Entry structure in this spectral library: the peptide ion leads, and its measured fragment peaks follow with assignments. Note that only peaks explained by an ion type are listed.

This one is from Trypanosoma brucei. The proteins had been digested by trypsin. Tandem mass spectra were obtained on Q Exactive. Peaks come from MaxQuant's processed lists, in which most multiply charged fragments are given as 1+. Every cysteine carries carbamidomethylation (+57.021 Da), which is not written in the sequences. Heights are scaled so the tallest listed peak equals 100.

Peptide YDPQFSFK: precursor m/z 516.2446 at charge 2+
#1 101.071,7 = imm(Q)
#2 120.081,55 = imm(F)
#3 129.102,47 = y1-18
#4 130.086,15 = y1-17
#5 136.076,100 = imm(Y)
#6 147.113,29 = y1
#7 251.103,26 = a2
#8 279.097,10 = b2
#9 294.181,9 = y2
#10 373.186,7 = internal PQF
#11 528.283,20 = y4
#12 639.314,8 = y5-17
#13 656.333,11 = y5
#14 753.393,96 = y6
Confidence in the match: almost certain, 99%

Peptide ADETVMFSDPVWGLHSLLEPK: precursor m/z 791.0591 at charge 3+
#1 102.056,32 = imm(E)
#2 110.072,27 = imm(H)
#3 120.081,73 = imm(F)
#4 129.103,52 = y1-18
#5 130.087,16 = y1-17
#6 147.113,30 = y1
#7 159.077,22 = a2
#8 159.090,22 = imm(W)
#9 187.072,67 = b2
#10 226.155,18 = y2-18
#11 244.166,100 = y2
#12 312.156,29 = internal DPV
#13 316.114,22 = b3
#14 355.199,19 = y3-18
#15 399.150,61 = b4-18
#16 417.162,19 = b4
#17 498.224,40 = b5-18
#18 823.466,24 = y7
#19 993.575,49 = y9
#20 1179.660,65 = y10
#21 1375.768,43 = y12
#22 1490.803,15 = y13
#23 1724.902,15 = y15
#24 1855.934,34 = y16
Confidence in the match: almost certain, 99%

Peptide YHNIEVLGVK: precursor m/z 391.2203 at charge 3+
#1 102.055,46 = imm(E)
#2 110.072,23 = imm(H)
#3 129.102,55 = y1-18
#4 130.087,37 = y1-17
#5 136.076,21 = imm(Y)
#6 147.113,71 = y1
#7 157.097,5 = internal GV
#8 171.113,5 = internal LG
#9 185.165,10 = internal VL-28
#10 200.140,3 = internal NI-28
#11 201.124,7 = internal EV-28
#12 208.647,7 = y4^2
#13 213.160,10 = internal VL
#14 228.133,4 = internal NI
#15 229.118,7 = internal EV
#16 246.182,15 = y2
#17 252.109,7 = internal HN
#18 270.181,21 = internal VLG
#19 273.135,5 = a2
#20 301.130,98 = b2
#21 303.203,84 = y3
#22 357.179,4 = internal NIE
#23 365.195,5 = internal HNI
#24 397.162,5 = b3-18
#25 398.149,6 = b3-17
#26 415.173,100 = b3
#27 416.287,82 = y4
#28 494.239,6 = internal HNIE
#29 500.261,46 = a4
#30 515.356,46 = y5
#31 528.257,44 = b4
#32 626.389,9 = y6-18
#33 629.305,12 = a5
#34 640.274,5 = b5-17
#35 644.397,6 = y6
#36 657.299,49 = b5
#37 738.352,5 = b6-18
#38 756.367,14 = b6
Confidence in the match: almost certain, 99%

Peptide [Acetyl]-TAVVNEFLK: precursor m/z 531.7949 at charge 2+
#1 120.081,21 = imm(F)
#2 129.102,19 = y1-18
#3 130.086,9 = y1-17
#4 143.118,34 = internal AV-28
#5 147.113,21 = y1
#6 171.113,14 = internal AV
#7 197.092,58 = b2-18
#8 214.118,8 = internal VN
#9 215.102,11 = b2
#10 244.093,6 = internal NE
#11 260.197,8 = y2
#12 286.177,12 = a3
#13 314.170,17 = b3
#14 343.162,8 = internal VNE
#15 391.162,26 = internal NEF
#16 407.265,14 = y3
#17 536.313,4 = y4
#18 650.352,29 = y5
#19 749.420,100 = y6
#20 848.484,18 = y7
#21 919.532,4 = y8
Confidence in the match: almost certain, 99%

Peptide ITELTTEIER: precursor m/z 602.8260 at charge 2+
#1 102.056,11 = imm(E)
#2 175.119,41 = y1
#3 187.144,44 = a2
#4 197.129,45 = b2-18
#5 203.103,11 = internal TT
#6 213.087,10 = internal TE-18
#7 215.139,41 = b2
#8 231.098,19 = internal TE
#9 243.134,9 = internal EL
#10 304.162,9 = y2
#11 326.172,42 = b3-18
#12 344.182,22 = b3
#13 417.247,16 = y3
#14 546.289,15 = y4
#15 647.337,43 = y5
#16 748.383,100 = y6
#17 861.469,68 = y7
#18 972.502,12 = y8-18
#19 990.512,98 = y8
#20 1091.560,48 = y9
Confidence in the match: almost certain, 99%